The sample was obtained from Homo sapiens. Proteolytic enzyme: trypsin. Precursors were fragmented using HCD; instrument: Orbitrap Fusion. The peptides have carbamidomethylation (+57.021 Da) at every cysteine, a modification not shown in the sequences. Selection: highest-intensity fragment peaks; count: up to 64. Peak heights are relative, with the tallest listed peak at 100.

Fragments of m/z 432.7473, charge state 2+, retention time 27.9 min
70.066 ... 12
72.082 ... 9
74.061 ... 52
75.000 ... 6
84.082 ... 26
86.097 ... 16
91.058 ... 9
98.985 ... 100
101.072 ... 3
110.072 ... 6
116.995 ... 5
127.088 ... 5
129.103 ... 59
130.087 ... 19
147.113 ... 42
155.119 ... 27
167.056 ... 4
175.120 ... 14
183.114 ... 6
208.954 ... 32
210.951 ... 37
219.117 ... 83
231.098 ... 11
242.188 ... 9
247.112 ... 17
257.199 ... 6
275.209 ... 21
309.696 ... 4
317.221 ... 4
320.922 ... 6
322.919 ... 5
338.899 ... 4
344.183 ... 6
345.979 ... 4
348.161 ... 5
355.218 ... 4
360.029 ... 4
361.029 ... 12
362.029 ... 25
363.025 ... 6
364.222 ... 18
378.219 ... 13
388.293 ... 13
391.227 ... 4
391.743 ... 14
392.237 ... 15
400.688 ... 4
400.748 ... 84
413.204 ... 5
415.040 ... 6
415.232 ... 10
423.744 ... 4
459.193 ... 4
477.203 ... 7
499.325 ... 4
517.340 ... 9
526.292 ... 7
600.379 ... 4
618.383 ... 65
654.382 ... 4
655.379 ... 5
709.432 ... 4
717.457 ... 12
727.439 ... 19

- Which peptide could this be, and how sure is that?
  * M[Oxidation]VTEIKK (confident, 99%)

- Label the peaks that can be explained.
  72.082 is V immonium | 74.061 is T immonium | 84.082 is K-NH3 immonium | 86.097 is L/I immonium | 129.103 is y1-H2O | 130.087 is y1-NH3 | 147.113 is y1 | 183.114 is b2-CH4SO | 219.117 is a2 | 247.112 is b2 | 257.199 is y2-H2O | 275.209 is y2 | 309.696 is y5++ | 344.183 is int TEI | 348.161 is b3 | 388.293 is y3 | 400.748 is parent-CH4SO++ | 413.204 is b4-CH4SO | 423.744 is parent-H2O++ | 459.193 is b4-H2O | 477.203 is b4 | 499.325 is y4-H2O | 517.340 is y4 | 526.292 is b5-CH4SO | 600.379 is y5-H2O | 618.383 is y5 | 654.382 is b6-CH4SO | 717.457 is y6

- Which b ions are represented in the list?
  b2, b3 and b4.

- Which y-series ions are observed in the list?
  y1, y2, y3, y4, y5 and y6.

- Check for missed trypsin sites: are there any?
  Yes: after K6 (1 in all).